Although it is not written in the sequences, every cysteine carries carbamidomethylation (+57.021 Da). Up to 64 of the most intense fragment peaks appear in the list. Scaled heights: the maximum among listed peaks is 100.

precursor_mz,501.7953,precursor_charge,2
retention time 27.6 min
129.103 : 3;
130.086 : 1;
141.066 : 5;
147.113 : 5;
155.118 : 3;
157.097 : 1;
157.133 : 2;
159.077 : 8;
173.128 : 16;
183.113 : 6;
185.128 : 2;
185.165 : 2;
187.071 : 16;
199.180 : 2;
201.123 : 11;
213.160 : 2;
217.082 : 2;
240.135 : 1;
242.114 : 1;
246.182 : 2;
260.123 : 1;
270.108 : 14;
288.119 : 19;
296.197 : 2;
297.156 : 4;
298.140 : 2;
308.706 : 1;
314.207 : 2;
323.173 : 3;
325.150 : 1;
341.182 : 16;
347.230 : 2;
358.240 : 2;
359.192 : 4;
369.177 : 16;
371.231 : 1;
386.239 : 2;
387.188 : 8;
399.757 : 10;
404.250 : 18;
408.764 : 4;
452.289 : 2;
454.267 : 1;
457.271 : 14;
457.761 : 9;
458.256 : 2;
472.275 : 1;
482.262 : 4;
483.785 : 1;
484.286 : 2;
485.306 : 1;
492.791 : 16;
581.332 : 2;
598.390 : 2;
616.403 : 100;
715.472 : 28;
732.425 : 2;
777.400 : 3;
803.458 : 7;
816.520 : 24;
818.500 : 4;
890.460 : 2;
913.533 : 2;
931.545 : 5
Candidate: ADTVIVGTVK
Est. probability: 0.99
Annotated peaks:
129.103 : 3 = y(1)-18;
130.086 : 1 = y(1)-17;
141.066 : 5 = n/a;
147.113 : 5 = y(1);
155.118 : 3 = n/a;
157.097 : 1 = int. VG;
157.133 : 2 = n/a;
159.077 : 8 = a(2);
173.128 : 16 = int. TV-28;
183.113 : 6 = int. TV-18;
185.128 : 2 = n/a;
185.165 : 2 = int. VI-28;
187.071 : 16 = b(2);
199.180 : 2 = n/a;
201.123 : 11 = int. TV;
213.160 : 2 = int. VI;
217.082 : 2 = int. DT;
240.135 : 1 = n/a;
242.114 : 1 = n/a;
246.182 : 2 = y(2);
260.123 : 1 = a(3);
270.108 : 14 = b(3)-18;
288.119 : 19 = b(3);
296.197 : 2 = int. TVI-18;
297.156 : 4 = n/a;
298.140 : 2 = n/a;
308.706 : 1 = y(6)^2+;
314.207 : 2 = int. TVI;
323.173 : 3 = n/a;
325.150 : 1 = n/a;
341.182 : 16 = n/a;
347.230 : 2 = y(3);
358.240 : 2 = y(7)^2+;
359.192 : 4 = a(4);
369.177 : 16 = b(4)-18;
371.231 : 1 = int. IVGT;
386.239 : 2 = y(4)-18;
387.188 : 8 = b(4);
399.757 : 10 = y(8)-18^2+;
404.250 : 18 = y(4);
408.764 : 4 = y(8)^2+;
452.289 : 2 = n/a;
454.267 : 1 = n/a;
457.271 : 14 = y(9)-18^2+;
457.761 : 9 = y(9)-17^2+;
458.256 : 2 = n/a;
472.275 : 1 = n/a;
482.262 : 4 = b(5)-18;
483.785 : 1 = n/a;
484.286 : 2 = n/a;
485.306 : 1 = y(5)-18;
492.791 : 16 = parent-18^2+;
581.332 : 2 = b(6)-18;
598.390 : 2 = y(6)-18;
616.403 : 100 = y(6);
715.472 : 28 = y(7);
732.425 : 2 = n/a;
777.400 : 3 = n/a;
803.458 : 7 = n/a;
816.520 : 24 = y(8);
818.500 : 4 = n/a;
890.460 : 2 = n/a;
913.533 : 2 = y(9)-18;
931.545 : 5 = y(9)

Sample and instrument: Experimental condition: run type: standard. Fragmentation was done with HCD. Material: synthetic peptides.